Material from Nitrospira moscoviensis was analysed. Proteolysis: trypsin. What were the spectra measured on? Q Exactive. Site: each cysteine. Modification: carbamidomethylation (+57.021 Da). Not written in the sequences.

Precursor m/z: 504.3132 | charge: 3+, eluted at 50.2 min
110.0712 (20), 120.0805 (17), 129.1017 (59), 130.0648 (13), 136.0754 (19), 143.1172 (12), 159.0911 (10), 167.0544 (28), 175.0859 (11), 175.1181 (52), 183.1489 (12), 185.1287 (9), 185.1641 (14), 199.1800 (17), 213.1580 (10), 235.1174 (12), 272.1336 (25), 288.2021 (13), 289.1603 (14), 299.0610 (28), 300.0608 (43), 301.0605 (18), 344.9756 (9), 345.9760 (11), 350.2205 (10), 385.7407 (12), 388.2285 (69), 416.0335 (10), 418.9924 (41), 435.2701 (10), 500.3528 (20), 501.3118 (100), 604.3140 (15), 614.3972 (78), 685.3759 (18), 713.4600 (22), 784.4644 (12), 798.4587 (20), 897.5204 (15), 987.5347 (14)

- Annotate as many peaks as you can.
  175.12 is y1; 185.13 is int LA; 185.16 is int VL-CO; 213.16 is int VL; 272.13 is y2-NH3; 289.16 is y2; 388.23 is y3; 501.31 is y4; 614.40 is y5; 713.46 is y6

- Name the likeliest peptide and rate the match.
  1. IKKDELAVLLVNR, confident

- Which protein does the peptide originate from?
  Putative periplasmic serine endoprotease DegP-like (htrA, A0A0K2GGK4), residues 480 to 492.

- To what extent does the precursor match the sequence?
  The calculated m/z equals 504.3154; accordingly, the error equals -4.3 ppm.